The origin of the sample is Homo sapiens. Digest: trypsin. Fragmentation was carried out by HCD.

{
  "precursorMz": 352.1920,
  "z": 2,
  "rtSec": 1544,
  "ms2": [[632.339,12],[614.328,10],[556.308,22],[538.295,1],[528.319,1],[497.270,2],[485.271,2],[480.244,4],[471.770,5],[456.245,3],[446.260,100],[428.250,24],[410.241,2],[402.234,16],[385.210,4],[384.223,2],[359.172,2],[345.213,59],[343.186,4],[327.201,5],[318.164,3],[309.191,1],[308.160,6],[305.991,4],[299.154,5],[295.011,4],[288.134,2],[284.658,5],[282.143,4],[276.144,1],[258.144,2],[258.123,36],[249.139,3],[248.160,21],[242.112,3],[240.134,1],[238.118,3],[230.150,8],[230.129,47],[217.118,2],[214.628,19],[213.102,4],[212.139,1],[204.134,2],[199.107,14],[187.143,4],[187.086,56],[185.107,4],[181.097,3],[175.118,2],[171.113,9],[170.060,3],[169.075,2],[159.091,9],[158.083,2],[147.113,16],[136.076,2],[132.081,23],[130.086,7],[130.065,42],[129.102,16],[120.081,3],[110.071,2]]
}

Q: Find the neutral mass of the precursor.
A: 702.369 Da, calculated as (m/z − 1.00728) × 2.

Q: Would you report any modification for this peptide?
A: No, there is none to report.

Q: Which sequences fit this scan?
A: AWTPTK (0.99)

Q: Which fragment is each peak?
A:
mz,ion
147.113,y1
248.160,y2
345.213,y3
446.260,y4
632.339,y5
258.123,b2
359.172,b3
129.102,y1-H2O
130.086,y1-NH3
230.150,y2-H2O
327.201,y3-H2O
428.250,y4-H2O
214.628,y4-H2O^2
614.328,y5-H2O
308.160,y5-NH3^2
230.129,a2
343.186,p-H2O^2
171.113,int. TP-CO
181.097,int. TP-H2O
199.107,int. TP
288.134,int. WT
159.091,Imm-W